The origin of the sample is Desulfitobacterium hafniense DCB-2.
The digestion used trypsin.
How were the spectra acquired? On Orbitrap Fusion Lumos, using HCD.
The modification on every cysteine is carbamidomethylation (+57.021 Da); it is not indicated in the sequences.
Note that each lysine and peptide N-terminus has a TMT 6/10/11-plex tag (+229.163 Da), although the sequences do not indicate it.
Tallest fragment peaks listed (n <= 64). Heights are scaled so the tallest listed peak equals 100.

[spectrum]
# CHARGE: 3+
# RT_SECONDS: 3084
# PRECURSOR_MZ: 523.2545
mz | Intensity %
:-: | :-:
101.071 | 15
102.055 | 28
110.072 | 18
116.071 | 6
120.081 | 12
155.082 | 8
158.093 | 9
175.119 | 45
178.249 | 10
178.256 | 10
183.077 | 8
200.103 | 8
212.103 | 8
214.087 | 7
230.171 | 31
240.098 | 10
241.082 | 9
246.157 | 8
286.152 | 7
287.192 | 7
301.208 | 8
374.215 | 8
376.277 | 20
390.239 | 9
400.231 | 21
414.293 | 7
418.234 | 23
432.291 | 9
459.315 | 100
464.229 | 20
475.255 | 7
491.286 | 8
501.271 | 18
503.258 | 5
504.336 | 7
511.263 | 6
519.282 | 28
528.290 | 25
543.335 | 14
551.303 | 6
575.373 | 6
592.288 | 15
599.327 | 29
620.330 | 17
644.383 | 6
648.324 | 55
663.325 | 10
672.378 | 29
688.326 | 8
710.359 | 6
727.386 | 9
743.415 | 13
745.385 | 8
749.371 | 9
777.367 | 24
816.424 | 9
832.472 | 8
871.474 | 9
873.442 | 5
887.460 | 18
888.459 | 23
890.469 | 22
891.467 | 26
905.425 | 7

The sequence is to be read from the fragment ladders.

From precursor m/z 523.2545 and charge 3+, the neutral mass comes to 1566.742 Da.

y ladder, read from the C-terminal end, beginning with water plus a proton (19.018):
y1 175.119: +156.101 = R
y2 246.157: +71.038 = A
y4 464.229: +218.072 = perhaps A + M(+15.99), or M + S (order unknown)
y5 592.288: +128.059 = Q
y6 663.325: +71.037 = A
From: last y ion; to: whole peptide (MH+); difference: 904.42 = a gap of unknown composition

b ladder, read from the N-terminal end, beginning with a proton (1.007):
b1 287.192: +286.185 = G with the terminal +229.16
b2 418.234: +131.042 = M
b3 519.282: +101.048 = T
b4 648.324: +129.042 = E
b5 777.367: +129.043 = E
b6 905.425: +128.058 = Q

Combined: GMTEEQAQ(218.072 Da)AR. These steps give only the mass of each gap.

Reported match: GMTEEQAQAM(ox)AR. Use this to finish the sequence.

218.072 Da is AM(ox), whose residues add up to 218.073.
Total: 1566.733 Da calculated, 1566.742 Da from the precursor.

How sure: 99%
Fragment assignments: b4 at 648.324 | y1 at 175.119 | intact tag at 230.171 | y6-CH4SO at 599.327 | imm. E at 102.055 | b3 at 519.282 | y5-CH4SO at 528.290 | b5 at 777.367 | b2 at 418.234 | y4-CH4SO at 400.231 | y4 at 464.229 | b3-H2O at 501.271 | a4 at 620.330 | imm. Q at 101.071 | y5 at 592.288 | y6 at 663.325 | a5 at 749.371 | y7-CH4SO at 727.386 | a2 at 390.239 | y1-NH3 at 158.093 | y2 at 246.157 | a3 at 491.286 | b1 at 287.192 | b6 at 905.425